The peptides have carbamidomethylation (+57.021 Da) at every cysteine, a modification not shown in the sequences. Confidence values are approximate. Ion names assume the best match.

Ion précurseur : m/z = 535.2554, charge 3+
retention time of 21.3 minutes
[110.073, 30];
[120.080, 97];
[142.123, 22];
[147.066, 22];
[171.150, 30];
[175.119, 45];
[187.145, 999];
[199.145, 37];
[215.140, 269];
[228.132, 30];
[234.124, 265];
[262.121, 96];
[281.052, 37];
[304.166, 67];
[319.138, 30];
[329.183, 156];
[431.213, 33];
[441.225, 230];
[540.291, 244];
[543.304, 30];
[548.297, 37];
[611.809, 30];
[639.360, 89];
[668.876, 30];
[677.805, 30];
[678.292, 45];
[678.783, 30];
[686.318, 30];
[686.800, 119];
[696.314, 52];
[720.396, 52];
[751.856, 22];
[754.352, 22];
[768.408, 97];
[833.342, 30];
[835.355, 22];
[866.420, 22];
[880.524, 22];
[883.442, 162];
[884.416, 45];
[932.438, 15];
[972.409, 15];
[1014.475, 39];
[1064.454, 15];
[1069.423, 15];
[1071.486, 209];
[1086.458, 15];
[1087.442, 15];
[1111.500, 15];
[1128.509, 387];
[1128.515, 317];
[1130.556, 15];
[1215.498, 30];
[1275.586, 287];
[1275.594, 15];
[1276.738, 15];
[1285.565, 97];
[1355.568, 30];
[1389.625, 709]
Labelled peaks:
110.07: imm H
120.08: imm F
171.15: VV-CO internal
175.12: y1
187.15: a2
199.15: VV internal
215.14: b2
234.12: NF-CO internal
262.12: NF internal
304.17: y2
319.14: NFG internal
329.18: b3
441.23: y3
540.29: y4
639.36: y5
686.32: y12-H2O++
686.80: y12-NH3++
751.86: y13++
768.41: y6
883.44: y7
1014.48: y8
1064.45: b10
1071.49: y9
1111.50: y10-NH3
1128.51: y10
1275.59: y11
1389.63: y12
Interpretation: TINFGGMDEVVHER
Confidence: very high, 99%
Could also be: n/a
Formula: C68H106N20O23S
Monoisotopic mass: 1602.7460 Da
Error: -1.0 ppm
Bonds covered: 13 of 13
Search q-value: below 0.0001
Measured neutral mass: 1602.744 Da

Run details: Experimental condition: organism: Schwanniomyces etchellsii; strain: CECT 11406; material: yeast cells. The proteins underwent trypsin digestion. The experiment used TripleTOF 6600+ as its mass spectrometer.